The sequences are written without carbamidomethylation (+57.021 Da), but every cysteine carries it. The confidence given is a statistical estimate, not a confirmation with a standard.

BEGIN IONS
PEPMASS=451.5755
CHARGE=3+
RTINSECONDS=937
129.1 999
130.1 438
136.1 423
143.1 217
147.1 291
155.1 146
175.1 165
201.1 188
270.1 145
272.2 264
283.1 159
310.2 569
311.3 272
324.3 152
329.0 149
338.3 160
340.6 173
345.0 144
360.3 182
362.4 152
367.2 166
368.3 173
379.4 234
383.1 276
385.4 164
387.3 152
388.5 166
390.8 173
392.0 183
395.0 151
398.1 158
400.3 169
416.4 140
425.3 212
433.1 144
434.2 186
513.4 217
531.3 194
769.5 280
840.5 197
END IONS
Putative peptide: KAAEIASEKDYK - very high, 99%
Calculated monoisotopic mass: 1351.6983 Da | Bond coverage: 6 of 11 | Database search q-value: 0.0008 | Organism: Homo sapiens
Fragment matches:
129.1  y1-H2O
310.2  y2
136.1  imm Y
147.1  y1
769.5  y6
513.4  b5
425.3  y3
840.5  y7
400.3  b4
385.4  y6++ or y10+++

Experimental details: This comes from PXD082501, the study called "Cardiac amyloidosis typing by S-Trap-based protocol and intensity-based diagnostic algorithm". Sampled organism(s): Homo sapiens. Conditions of this sample: material: endomyocardial biopsy, amyloid-rich microdissected area; clinical group: cardiac amyloidosis; extract: S-Trap tryptic digest. enzyme=trypsin. Spectra were recorded on Orbitrap Fusion using HCD fragmentation. Fragments were measured at unit resolution, so match them within 0.5 m/z.